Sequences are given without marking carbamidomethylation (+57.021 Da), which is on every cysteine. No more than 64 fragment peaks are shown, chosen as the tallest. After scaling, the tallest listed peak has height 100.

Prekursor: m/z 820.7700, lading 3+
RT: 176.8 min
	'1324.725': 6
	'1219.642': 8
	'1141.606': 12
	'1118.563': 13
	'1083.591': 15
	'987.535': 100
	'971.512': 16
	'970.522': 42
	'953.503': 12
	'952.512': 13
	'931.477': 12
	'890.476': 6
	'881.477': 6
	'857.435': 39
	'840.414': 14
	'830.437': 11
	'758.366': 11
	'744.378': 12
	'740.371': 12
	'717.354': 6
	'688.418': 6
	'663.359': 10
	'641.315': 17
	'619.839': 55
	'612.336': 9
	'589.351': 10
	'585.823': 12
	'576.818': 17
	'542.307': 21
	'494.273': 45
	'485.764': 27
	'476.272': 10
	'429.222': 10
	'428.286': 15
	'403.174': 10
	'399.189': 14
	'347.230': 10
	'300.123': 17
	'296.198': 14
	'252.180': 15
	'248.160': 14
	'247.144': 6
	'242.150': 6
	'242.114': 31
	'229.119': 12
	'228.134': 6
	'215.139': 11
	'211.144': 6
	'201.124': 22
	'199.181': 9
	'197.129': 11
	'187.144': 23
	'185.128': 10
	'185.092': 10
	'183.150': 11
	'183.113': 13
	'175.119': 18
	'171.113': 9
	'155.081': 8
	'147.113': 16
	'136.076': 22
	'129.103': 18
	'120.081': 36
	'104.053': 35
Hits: {"LN(deam)SNTQVVLLSATMPSDVLEVTK": "low, 40%", "LNSN(deam)TQVVLLSATMPSDVLEVTK": "very low, 30%", "LNSNTQ(deam)VVLLSATMPSDVLEVTK": "very low, 25%"}
The doubt is over which residue is modified.
Organism: Homo sapiens
Observed mass: 2459.288 Da
What each peak is (first sequence):
  104.053 M immonium
  129.103 y1-H2O+
  147.113 y1+
  185.092 internal PS
  201.124 a2+
  228.134 internal QV
  229.119 b2+
  248.160 y2+
  347.230 y3+
  399.189 internal PSDV
  476.272 y4+
  485.764 y9-NH3++
  494.273 y9++
  589.351 y5+
  641.315 internal PSDVLE
  688.418 y6+
  740.371 b7-H2O+
  758.366 b7+
  840.414 b8-NH3+
  857.435 b8+
  890.476 y8+
  952.512 b9-H2O+
  953.503 b9-NH3+
  970.522 b9+
  987.535 y9+
  1083.591 b10+
  1118.563 y10+
  1219.642 y11+
  1324.725 b13-H2O+

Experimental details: Taxon: Homo sapiens. Conditions of this sample: material: prostate tissue, FFPE radical prostatectomy; method: Super-SILAC spike-in standard, Q Exactive; extract: whole cell protein extract, FASP digest, SAX fractionation. Protease: trypsin. Spectra were acquired by HCD fragmentation.